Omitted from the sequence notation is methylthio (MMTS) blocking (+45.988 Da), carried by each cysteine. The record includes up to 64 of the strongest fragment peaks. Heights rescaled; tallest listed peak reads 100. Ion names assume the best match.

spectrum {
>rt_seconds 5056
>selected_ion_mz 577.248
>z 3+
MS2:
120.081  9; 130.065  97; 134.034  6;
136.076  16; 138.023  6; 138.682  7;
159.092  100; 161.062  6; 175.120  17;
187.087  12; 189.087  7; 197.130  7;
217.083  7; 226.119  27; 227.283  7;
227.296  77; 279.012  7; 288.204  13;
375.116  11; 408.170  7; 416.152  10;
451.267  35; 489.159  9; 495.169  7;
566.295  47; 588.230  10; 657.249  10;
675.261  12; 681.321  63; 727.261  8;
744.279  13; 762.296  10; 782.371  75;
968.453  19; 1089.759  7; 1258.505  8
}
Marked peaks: y1 (175.12); y2 (288.20); y3 (451.27); y4 (566.30); y5 (681.32); y6 (782.37); y7 (968.45); b2 (197.13); b5 (588.23); b6 (675.26); b7 (762.30); b6-H2O (657.25); b7-H2O (744.28); TD-CO internal (189.09); TD internal (217.08); PQ internal (226.12); PQC internal (375.12); PQCN internal (489.16); Y immonium (136.08); W immonium (159.09)
Top hit: VPQCNSSWTDDYIR, probability 99%
Monoisotopic mass: 1728.7236 Da
Intensity explained: 64%
Backbone bonds with an ion: 10 of 13
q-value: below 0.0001
Residues whose order the peaks leave open: V1-P2, Q3-N5

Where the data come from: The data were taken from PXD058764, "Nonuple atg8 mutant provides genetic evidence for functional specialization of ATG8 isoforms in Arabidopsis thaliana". The sample is from Arabidopsis thaliana. The digestion used trypsin. The mass spectrometer used was Orbitrap Exploris 480, with HCD as the fragmentation method.